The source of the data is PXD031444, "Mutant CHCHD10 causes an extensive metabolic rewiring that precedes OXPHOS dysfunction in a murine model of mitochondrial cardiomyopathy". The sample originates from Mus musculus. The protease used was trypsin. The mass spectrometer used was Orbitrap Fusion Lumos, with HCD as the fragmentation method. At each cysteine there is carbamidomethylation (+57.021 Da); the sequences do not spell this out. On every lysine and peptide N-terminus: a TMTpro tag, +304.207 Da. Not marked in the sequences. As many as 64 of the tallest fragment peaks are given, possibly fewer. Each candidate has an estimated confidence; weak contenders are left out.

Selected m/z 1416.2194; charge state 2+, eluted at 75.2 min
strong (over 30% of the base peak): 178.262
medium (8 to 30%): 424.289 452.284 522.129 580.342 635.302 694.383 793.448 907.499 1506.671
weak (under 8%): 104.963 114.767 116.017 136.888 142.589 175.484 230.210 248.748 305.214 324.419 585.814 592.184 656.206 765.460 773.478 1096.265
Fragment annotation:
ion	m/z
y5	635.30
b1 +F	452.28
b2 +Q	580.34
b3 +N	694.38
b4 +V	793.45
b5 +N	907.50
y13-H2O	1506.67
a1	424.29
a4	765.46
cleaved tag	305.21
Proposed sequence: FQNVNSVTLFVQSNQGEEETTR (90%)
PTMs: only the fixed ones | Chemical formula: C115[13C]7H192N32[15N]2O43 | Theoretical neutral mass: 2830.4058 Da | Share of listed intensity explained: 38% | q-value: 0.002 | Protein match: Thioredoxin-like protein 1 (Txnl1, Q8CDN6) | Precursor neutral mass: 2830.424 Da | Stretches of unproven order: S6-E17, E18-R22